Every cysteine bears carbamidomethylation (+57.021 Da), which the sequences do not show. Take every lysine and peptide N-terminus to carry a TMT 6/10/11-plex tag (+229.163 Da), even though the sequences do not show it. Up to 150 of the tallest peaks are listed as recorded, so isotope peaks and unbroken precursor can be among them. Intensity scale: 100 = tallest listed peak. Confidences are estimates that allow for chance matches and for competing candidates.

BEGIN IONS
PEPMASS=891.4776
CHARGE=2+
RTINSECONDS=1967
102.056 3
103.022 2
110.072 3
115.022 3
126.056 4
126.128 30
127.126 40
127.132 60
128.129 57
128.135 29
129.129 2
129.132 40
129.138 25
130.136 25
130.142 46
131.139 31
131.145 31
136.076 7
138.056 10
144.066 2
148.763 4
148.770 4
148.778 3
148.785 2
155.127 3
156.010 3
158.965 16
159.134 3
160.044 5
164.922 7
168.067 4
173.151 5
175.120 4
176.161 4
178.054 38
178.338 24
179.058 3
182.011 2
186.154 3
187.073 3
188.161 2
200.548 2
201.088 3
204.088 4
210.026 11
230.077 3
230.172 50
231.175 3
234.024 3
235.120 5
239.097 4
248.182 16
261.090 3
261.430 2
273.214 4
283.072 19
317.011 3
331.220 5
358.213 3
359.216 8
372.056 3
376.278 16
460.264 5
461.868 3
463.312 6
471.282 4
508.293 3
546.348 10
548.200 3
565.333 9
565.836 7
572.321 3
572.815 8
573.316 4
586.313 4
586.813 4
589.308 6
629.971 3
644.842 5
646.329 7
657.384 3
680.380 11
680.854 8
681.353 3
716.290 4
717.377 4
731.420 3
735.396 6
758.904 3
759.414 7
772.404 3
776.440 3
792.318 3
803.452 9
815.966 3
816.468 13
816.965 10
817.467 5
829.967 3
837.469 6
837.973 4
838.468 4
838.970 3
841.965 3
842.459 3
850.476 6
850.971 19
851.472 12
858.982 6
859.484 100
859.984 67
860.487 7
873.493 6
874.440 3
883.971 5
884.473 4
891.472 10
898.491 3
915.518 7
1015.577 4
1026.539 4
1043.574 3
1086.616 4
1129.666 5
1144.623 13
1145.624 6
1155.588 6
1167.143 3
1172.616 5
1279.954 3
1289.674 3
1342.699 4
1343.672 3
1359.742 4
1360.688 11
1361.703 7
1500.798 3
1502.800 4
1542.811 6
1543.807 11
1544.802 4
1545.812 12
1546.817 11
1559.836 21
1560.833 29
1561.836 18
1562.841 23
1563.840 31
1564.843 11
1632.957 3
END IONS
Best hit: ETEGLRQEM[+15.9949]SK
Reliability: fairly high
PTMs: oxidation on M9; Error: +0.6 ppm; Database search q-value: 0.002; Source protein: Apolipoprotein A-I (APOA1, P02647); Residues: 102-112; Organism: Homo sapiens; Observed mass: 1780.941 Da
Peak labels:
m/z 376.278: y1
m/z 463.312: y2
m/z 359.216: b1
m/z 460.264: b2
m/z 589.308: b3
m/z 646.329: b4
m/z 759.414: b5
m/z 915.518: b6
m/z 1043.574: b7
m/z 1172.616: b8
m/z 546.348: y3-CH4SO
m/z 803.452: y5-CH4SO
m/z 1129.666: y8-CH4SO
m/z 898.491: b6-NH3
m/z 1155.588: b8-NH3
m/z 331.220: a1
m/z 731.420: a5
m/z 1015.577: a7
m/z 1144.623: a8
m/z 859.484: precursor-CH4SO++
m/z 102.056: E immonium
m/z 230.172: intact tag
m/z 126.128: tag reporter
m/z 127.126: tag reporter
m/z 127.132: tag reporter
m/z 128.129: tag reporter
m/z 128.135: tag reporter
m/z 129.129: tag reporter
m/z 129.132: tag reporter
m/z 129.138: tag reporter
m/z 130.136: tag reporter
m/z 130.142: tag reporter
m/z 131.139: tag reporter
m/z 131.145: tag reporter
m/z 231.175: intact tag isotope
m/z 859.984: precursor-CH4SO++ isotope
m/z 860.487: precursor-CH4SO++ 2nd isotope
m/z 1145.624: a8 isotope

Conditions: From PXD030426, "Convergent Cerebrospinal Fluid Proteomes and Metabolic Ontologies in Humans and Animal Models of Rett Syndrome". The study's record names Homo sapiens and Rattus norvegicus. The proteins were cleaved with trypsin. Acquisition details: instrument Orbitrap Fusion Lumos, fragmentation HCD.